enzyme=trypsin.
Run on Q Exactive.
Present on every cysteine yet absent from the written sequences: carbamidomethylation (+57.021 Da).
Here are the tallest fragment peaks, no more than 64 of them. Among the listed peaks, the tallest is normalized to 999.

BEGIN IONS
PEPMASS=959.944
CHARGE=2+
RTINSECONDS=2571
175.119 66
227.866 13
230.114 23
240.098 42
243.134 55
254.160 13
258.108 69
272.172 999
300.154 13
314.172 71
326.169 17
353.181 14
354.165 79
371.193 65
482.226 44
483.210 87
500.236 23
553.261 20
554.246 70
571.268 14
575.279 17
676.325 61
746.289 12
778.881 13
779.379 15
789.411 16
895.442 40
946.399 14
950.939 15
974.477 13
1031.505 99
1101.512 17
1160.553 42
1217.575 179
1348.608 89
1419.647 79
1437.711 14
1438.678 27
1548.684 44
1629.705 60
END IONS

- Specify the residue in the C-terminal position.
  R, that is, arginine.

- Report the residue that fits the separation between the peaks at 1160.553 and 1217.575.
  Delta = 57.022; match: glycine (G) (residue mass 57.021).

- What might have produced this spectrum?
  QELEAMGEGGQLTTSDPR - firm

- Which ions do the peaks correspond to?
  175.119 y1 | 230.114 a2 | 240.098 b2-H2O | 243.134 EL internal | 254.160 y2-H2O | 258.108 b2 | 272.172 y2 | 314.172 LEA internal | 353.181 b3-H2O | 354.165 b3-NH3 | 371.193 b3 | 482.226 b4-H2O | 483.210 b4-NH3 | 500.236 b4 | 553.261 b5-H2O | 554.246 b5-NH3 | 571.268 b5 | 575.279 y5 | 676.325 y6 | 789.411 y7 | 950.939 p-H2O^2 | 1031.505 y10 | 1160.553 y11 | 1217.575 y12 | 1348.608 y13 | 1419.647 y14 | 1548.684 y15 | 1629.705 b16-H2O

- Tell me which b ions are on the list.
  b2, b3, b4 and b5.

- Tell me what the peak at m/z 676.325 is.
  Peak at m/z 676.325, assigned y6: the last 6 residues (TTSDPR), charge 1+.

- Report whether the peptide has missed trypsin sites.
  No missed sites.